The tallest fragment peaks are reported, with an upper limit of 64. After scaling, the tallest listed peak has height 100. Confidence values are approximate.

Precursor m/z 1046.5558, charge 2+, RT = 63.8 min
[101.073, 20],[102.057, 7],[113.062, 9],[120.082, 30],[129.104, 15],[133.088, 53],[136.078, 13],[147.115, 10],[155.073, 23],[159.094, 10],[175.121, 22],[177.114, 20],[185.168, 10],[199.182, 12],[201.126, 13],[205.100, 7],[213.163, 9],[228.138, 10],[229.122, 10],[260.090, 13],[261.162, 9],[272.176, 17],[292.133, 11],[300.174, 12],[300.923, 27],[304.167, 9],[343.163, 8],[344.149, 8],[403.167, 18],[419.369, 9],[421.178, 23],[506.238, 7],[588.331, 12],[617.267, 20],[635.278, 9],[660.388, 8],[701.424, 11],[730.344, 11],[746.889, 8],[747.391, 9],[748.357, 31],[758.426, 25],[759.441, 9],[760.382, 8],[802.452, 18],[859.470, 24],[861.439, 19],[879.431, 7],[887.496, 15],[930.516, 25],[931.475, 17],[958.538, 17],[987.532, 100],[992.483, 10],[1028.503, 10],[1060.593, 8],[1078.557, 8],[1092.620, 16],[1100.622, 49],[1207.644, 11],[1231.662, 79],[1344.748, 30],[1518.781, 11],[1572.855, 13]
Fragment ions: 175.121 = y1 | 304.167 = y2 | 758.426 = y7 | 859.470 = y8 | 930.516 = y9 | 987.532 = y10 | 1100.622 = y11 | 1231.662 = y12 | 1344.748 = y13 | 1572.855 = y15 | 421.178 = b3 | 635.278 = b5 | 748.357 = b6 | 861.439 = b7 | 992.483 = b8 | 403.167 = b3-H2O | 617.267 = b5-H2O | 730.344 = b6-H2O | 102.057 = a1 | 201.126 = int. DL-CO | 228.138 = int. QV | 229.122 = int. DL | 292.133 = int. YQ | 343.163 = int. QVD | 101.073 = imm. Q | 136.078 = imm. Y
Ranked matches:
1. EYQVDLIMLGATGLNAVER [0.99]
PTMs: none
Elemental formula: C91H150N24O30S
Calculated monoisotopic mass: 2091.0670 Da
Explained intensity: 54%
From protein: Universal stress protein (RAK27_07075, A0AAW9JS30)
Position in protein: 104-122
Species: Carnobacterium maltaromaticum

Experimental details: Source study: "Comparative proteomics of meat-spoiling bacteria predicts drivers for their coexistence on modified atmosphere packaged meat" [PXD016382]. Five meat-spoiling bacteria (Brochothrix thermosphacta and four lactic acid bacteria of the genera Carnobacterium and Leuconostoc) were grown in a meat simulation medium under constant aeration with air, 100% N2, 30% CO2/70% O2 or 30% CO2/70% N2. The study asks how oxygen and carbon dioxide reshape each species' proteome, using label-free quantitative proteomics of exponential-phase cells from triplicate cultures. Protein cleavage by trypsin. The measurements used Q Exactive HF-X as the mass spectrometer and HCD for fragmentation.